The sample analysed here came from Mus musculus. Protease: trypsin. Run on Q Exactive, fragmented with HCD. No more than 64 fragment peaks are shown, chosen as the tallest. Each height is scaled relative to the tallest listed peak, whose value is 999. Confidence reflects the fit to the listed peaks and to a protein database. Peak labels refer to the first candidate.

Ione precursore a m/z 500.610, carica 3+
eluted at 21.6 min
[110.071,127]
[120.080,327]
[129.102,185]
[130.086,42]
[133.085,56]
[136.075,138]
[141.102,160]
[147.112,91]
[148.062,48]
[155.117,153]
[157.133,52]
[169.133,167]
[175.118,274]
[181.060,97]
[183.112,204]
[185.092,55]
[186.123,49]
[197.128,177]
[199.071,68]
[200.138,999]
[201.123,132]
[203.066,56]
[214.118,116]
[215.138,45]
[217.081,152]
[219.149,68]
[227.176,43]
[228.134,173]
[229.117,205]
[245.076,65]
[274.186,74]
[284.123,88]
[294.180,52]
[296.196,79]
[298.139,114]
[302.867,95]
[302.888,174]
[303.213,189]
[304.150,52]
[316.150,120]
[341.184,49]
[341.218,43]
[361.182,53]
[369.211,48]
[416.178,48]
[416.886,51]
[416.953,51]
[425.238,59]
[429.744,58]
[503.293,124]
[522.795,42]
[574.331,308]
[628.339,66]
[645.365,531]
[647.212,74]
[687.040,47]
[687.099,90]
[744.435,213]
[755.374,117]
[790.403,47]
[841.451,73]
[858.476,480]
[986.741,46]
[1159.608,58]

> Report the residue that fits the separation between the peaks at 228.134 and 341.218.
The peaks are 113.084 apart, matching leucine or isoleucine (L/I) with residue mass 113.084.

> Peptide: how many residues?
The peptide is 14 residues long.

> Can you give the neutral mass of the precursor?
Applying (m/z − 1.00728) × 3 yields 1498.808 Da.

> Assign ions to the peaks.
y1: 175.118
VN-28 internal: 186.123
a2: 200.138
LD-28 internal: 201.123
DS internal: 203.066
VN internal: 214.118
IL internal: 227.176
b2: 228.134
LD internal: 229.117
LDS-18 internal: 298.139
y2: 303.213
LDS internal: 316.150
b3: 341.218
DSVN internal: 416.178
y8^2: 429.744
y4: 503.293
y10^2: 522.795
y5: 574.331
y6-17: 628.339
y6: 645.365
y7: 744.435
y8-17: 841.451
y8: 858.476
y11: 1159.608

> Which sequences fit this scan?
NILDSVNVAAAEKR
Estimated confidence: very strong
Alternatives: none found

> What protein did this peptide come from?
Mitofusin-1 (Mfn1, Q811U4), residues 353 to 366.